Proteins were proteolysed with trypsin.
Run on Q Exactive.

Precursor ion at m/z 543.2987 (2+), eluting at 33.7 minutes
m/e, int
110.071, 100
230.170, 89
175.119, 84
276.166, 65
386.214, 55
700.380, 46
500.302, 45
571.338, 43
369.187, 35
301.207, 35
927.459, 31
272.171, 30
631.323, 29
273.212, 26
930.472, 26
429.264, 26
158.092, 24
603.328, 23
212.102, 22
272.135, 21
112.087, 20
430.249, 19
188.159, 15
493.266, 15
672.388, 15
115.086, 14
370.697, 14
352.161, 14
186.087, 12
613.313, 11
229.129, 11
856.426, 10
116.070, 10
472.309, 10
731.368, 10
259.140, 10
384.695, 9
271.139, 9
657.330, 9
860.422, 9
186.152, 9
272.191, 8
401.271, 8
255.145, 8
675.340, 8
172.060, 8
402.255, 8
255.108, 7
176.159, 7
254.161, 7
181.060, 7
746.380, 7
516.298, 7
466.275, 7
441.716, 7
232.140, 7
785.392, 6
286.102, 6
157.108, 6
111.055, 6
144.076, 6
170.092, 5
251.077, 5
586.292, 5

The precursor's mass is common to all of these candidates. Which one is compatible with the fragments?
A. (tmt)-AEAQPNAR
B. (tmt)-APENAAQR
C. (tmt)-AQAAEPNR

Which one? C, (tmt)-AQAAEPNR. Compare the matched b and y ions: 5 for A, 3 for B and 10 for C.

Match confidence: very high, 99%
Fragment annotation:
  175.119 y1
  386.214 y3
  586.292 y5
  657.330 y6
  785.392 y7
  301.207 b1
  429.264 b2
  500.302 b3
  571.338 b4
  700.380 b5
  157.108 y1-H2O
  158.092 y1-NH3
  272.135 y2-NH3
  369.187 y3-NH3
  273.212 a1
  401.271 a2
  472.309 a3
  672.388 a5
  271.139 int. QAA
  112.087 R-NH3 immonium
  230.170 tag ion
Likely co-fragmented peptide: (tmt)-AENSHNAGQVDTR/3 at m/z 543.27, with y2 276.166, b2 430.249, b4 631.323, y6 675.340, y7 746.380, y8 860.422